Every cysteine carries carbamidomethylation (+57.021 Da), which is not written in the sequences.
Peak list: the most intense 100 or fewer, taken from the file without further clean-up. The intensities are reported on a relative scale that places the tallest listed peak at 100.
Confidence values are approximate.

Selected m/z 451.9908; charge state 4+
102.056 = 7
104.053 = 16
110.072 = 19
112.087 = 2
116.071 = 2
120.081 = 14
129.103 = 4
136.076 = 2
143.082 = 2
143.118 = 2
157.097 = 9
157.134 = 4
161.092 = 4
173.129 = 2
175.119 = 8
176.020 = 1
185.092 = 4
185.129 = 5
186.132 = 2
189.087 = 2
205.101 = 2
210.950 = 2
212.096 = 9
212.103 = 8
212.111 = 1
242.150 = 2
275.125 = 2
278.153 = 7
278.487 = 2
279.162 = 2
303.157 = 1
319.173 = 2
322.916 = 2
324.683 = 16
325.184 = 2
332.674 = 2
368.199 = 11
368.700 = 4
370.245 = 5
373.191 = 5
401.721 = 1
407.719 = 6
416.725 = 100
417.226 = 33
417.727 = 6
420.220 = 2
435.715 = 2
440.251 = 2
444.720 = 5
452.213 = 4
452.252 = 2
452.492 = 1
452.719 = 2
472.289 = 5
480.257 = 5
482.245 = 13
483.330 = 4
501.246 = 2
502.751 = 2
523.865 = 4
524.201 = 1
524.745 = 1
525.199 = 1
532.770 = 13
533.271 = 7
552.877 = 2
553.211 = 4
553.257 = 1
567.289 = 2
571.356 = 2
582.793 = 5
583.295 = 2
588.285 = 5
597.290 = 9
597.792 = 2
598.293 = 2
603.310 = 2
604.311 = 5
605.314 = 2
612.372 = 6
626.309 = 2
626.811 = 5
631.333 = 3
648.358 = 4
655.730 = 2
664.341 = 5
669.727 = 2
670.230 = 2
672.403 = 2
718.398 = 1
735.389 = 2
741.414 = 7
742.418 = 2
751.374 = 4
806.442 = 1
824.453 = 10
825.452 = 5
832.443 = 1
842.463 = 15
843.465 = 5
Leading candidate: KLQLEETMPSPYGRR (99%)
Elemental formula: C78H129N23O24S
Matched intensity: 65%
Protein: DNA topoisomerase 2-beta (TOP2B, Q02880)
Organism: Homo sapiens
Neutral mass: 1803.934 Da
Order not fixed by the main ion series: K1-Q3, P11-R14
What each peak is:
102.056 → imm(E)
104.053 → imm(M)
112.087 → imm(R-NH3)
136.076 → imm(Y)
157.097 → int PS-CO
175.119 → y1
185.092 → int PS
242.150 → int LQ
278.153 → y7^3+
278.487 → y7^3+ iso1
324.683 → y5^2+
325.184 → y5^2+ iso1
368.199 → y6^2+
368.700 → y6^2+ iso1
370.245 → b3
407.719 → y7-H2O^2+
416.725 → y7^2+
417.226 → y7^2+ iso1
417.727 → y7^2+ iso2
482.245 → y8^2+
483.330 → b4
532.770 → y9^2+
533.271 → y9^2+ iso1
588.285 → y10-H2O^2+
597.290 → y10^2+
597.792 → y10^2+ iso1
598.293 → y10^2+ iso2
612.372 → b5
631.333 → y5-NH3
648.358 → y5
735.389 → y6
741.414 → b6
742.418 → b6 iso1
824.453 → b7-H2O
825.452 → b7-H2O iso1
832.443 → y7
842.463 → b7
843.465 → b7 iso1

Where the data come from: Sample organism: Homo sapiens. Sample details: strain: U2OS; material: cells; method: Q Exactive HF; fraction: F5. The peptides come from proteins digested with trypsin. Acquired with HCD fragmentation.